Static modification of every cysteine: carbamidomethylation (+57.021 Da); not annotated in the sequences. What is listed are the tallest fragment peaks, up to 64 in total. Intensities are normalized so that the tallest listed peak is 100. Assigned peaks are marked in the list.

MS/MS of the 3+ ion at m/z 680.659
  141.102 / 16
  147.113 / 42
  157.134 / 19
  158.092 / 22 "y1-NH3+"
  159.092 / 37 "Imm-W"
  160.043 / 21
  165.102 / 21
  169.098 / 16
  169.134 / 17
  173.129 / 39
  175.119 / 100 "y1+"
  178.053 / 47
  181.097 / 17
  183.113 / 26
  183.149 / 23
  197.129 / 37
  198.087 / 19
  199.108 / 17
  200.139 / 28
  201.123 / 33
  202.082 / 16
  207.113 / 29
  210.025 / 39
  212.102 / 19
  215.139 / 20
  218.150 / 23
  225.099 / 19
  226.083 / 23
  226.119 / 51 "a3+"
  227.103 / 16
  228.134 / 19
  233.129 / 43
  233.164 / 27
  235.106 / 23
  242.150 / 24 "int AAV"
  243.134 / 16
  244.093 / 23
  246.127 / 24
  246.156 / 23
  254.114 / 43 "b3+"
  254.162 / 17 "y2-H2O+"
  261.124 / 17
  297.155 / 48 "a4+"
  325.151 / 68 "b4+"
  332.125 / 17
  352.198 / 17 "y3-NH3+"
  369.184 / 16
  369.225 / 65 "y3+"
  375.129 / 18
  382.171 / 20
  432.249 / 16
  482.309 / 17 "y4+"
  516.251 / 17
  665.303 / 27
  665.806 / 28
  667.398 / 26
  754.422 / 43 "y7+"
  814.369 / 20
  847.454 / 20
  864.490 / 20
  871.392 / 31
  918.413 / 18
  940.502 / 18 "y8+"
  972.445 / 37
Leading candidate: (-17.03)-QAAAVNEATCTWSGQLPPR
Conf.: probable, 90%
PTMs: cyclisation to pyroglutamate on the N-terminus | Molecular formula: C87H134N26O29S | Bonds covered: 7 of 18 | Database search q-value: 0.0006 | Observed mass: 2038.955 Da | Residues whose order the peaks leave open: Q1-A3, V5-T11, S13-Q15

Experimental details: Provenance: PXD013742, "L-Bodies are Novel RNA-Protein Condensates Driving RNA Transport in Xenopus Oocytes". Sampled organism(s): Xenopus laevis. Sample details: material: oocyte lysate, cross-linked, size-exclusion void-volume fractions; time: stage II oocyte. Digest: trypsin. Mass spectrometer: Q Exactive.